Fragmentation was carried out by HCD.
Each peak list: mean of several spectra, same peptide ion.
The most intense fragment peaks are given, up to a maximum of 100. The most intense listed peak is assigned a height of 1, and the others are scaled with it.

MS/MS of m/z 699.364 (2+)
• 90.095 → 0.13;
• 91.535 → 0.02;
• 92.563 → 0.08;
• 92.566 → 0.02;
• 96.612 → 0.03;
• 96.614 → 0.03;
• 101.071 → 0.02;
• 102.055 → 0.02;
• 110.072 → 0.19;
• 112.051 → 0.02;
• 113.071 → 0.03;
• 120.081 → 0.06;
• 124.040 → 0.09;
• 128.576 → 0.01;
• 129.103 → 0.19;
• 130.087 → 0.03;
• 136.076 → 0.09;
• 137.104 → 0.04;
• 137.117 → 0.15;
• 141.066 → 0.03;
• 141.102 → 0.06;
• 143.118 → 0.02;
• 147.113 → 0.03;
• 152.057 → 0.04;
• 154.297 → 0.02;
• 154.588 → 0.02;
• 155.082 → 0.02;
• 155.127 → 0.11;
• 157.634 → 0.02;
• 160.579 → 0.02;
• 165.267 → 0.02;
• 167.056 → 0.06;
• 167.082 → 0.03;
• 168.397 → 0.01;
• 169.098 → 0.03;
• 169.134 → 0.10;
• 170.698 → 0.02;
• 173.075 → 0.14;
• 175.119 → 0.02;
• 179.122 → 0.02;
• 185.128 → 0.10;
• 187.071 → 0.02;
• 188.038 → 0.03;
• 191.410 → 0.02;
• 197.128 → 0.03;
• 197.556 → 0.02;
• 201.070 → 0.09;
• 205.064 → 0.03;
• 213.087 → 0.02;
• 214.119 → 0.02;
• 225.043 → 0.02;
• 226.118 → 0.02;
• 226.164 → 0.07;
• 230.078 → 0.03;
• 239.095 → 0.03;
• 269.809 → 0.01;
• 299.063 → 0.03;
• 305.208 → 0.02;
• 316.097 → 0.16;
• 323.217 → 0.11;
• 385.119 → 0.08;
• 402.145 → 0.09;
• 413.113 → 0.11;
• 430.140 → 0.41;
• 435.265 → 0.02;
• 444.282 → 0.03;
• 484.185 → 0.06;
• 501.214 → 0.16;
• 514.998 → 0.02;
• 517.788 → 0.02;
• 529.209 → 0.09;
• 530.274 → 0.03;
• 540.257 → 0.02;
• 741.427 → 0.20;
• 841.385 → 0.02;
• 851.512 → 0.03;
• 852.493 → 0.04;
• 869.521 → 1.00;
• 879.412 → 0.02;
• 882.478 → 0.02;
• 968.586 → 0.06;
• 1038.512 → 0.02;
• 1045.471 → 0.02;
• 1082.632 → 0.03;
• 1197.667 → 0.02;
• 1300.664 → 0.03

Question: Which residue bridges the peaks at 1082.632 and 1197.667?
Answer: gap=115.035; residue=aspartate (D); residue mass=115.027

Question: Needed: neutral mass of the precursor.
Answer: Applying (m/z − 1.00728) × 2 yields 1396.713 Da.

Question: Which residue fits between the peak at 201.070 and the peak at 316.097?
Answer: Difference 115.027, in line with aspartate (D) (residue mass 115.027).

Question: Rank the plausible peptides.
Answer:
- PCDNVPATRPTVK (99%)

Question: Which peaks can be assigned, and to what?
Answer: 869.52: y8, 430.14: b4, 129.10: y1-H2O, 316.10: b3, 501.21: a5, 173.08: a2, 413.11: b4-NH3, 169.13: int(VP-CO), 201.07: b2, 402.15: a4, 529.21: b5, 141.10: int(PA-CO), 968.59: y9, 852.49: y8-NH3, 851.51: y8-H2O, 197.13: int(VP), 147.11: y1, 444.28: y4, 230.08: int(DN), 169.10: int(PA), 130.09: y1-NH3, 1300.66: y12, 1082.63: y10, 214.12: int(NV), 1197.67: y11, 435.27: y8^2

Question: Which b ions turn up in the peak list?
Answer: b2, b3, b4 and b5.

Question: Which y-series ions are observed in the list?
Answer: y1, y4, y8, y9, y10, y11 and y12.

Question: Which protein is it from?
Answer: Periplasmic trehalase (treA, P13482), residues 538 to 550.

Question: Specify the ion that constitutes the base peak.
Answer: You are looking at y8 at m/z 869.521, which corresponds to the last 8 residues (PATRPTVK), charge 1+.